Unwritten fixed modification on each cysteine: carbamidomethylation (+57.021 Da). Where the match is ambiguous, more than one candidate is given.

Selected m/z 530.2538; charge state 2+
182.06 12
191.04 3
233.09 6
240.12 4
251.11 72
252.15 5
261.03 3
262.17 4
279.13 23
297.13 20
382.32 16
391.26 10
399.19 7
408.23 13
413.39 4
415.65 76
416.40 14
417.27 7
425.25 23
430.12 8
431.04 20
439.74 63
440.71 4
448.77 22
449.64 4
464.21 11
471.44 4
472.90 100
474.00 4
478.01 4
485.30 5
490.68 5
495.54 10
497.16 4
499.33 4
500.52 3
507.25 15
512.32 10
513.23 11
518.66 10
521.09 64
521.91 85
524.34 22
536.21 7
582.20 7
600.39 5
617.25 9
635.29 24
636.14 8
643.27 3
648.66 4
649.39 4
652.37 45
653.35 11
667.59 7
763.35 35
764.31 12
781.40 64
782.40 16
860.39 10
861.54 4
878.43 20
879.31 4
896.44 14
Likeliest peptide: DYEKVKDY
Estimated probability: 0.99
PTMs: none; Theoretical neutral mass: 1058.4920 Da; Precursor mass error: +0.9 ppm; Share of listed intensity explained: 64%; Backbone bonds with an ion: 7 of 7; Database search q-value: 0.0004; From protein: Protocadherin-1 (PCDH1, Q08174); Position in protein: 465-472; Observed mass: 1058.493 Da; Residues the ladder does not order: none
Peak labels: 182.06 y1; 297.13 y2; 425.25 y3; 524.34 y4; 652.37 y5; 781.40 y6; 391.26 y6^2+; 472.90 y7^2+; 279.13 b2; 536.21 b4; 635.29 b5; 763.35 b6; 878.43 b7; 439.74 b7^2+; 507.25 y4-NH3; 261.03 b2-H2O; 617.25 b5-H2O; 860.39 b7-H2O; 251.11 a2; 382.32 b6^2+ or y6-H2O^2+; 408.23 b3 or y3-NH3; 521.09 p-H2O^2+; 636.14 b5 isotope; 653.35 y5 isotope; 764.31 b6 isotope; 782.40 y6 isotope; 879.31 b7 isotope

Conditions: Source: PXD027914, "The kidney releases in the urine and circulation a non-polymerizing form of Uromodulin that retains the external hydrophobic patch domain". Source organism: Homo sapiens. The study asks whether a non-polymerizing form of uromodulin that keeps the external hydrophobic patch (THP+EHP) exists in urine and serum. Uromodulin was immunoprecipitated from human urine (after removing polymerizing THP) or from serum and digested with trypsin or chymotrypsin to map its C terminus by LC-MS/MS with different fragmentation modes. Protease: chymotrypsin. Peptides were fragmented with CID. Fragment masses are of low resolution, good to about 0.5 m/z.